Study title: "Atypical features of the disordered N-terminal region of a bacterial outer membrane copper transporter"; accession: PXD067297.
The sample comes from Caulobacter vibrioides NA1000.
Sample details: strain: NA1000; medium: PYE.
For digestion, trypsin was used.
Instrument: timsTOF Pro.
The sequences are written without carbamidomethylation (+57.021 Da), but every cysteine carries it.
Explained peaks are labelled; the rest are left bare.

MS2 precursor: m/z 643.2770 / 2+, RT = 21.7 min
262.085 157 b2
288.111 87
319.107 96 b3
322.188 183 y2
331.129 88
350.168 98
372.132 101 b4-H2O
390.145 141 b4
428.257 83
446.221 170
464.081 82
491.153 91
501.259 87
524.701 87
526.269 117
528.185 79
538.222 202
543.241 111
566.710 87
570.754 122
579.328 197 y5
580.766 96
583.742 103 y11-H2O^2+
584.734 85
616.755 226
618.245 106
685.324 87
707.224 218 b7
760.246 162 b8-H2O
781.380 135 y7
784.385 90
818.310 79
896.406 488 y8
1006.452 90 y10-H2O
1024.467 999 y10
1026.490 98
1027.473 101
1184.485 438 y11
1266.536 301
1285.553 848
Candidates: {"TCGADSDASVFR": 0.99}
Modifications: only the fixed ones
Error: -0.8 ppm
Explained intensity: 49%
Bond coverage: 7 of 11
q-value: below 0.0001
Residues the ladder does not order: S6-D7, A8-V10, F11-R12